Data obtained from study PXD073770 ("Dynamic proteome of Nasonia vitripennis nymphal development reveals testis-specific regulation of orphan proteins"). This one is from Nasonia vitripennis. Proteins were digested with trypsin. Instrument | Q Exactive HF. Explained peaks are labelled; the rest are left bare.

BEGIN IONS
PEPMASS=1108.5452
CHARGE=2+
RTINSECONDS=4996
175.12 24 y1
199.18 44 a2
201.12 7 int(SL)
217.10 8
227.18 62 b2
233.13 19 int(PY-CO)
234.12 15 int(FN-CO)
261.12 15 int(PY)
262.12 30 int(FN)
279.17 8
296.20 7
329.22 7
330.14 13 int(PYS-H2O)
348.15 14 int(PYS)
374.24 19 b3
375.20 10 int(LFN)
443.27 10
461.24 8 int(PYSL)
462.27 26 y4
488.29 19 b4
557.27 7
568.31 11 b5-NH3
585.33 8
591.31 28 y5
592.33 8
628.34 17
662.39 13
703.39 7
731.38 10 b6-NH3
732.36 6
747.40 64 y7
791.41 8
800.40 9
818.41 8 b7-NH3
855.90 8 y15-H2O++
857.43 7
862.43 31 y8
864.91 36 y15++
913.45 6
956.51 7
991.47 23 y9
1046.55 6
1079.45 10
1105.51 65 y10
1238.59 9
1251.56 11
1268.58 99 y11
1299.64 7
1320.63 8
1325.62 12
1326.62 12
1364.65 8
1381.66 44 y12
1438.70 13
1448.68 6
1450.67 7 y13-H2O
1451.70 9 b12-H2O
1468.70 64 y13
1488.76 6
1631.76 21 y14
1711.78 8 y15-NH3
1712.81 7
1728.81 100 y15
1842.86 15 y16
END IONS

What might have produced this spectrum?
#1 LLFNPYSLYNEDGVESSIR [firm]

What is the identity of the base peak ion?
Identity of m/z 1728.81: y15 - the last 15 residues (PYSLYNEDGVESSIR), charge 1+.

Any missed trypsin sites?
None.

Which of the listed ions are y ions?
y1, y4, y5, y7, y8, y9, y10, y11, y12, y13, y14, y15 and y16.

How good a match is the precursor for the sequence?
Computed m/z 1108.5471, giving -1.7 ppm error.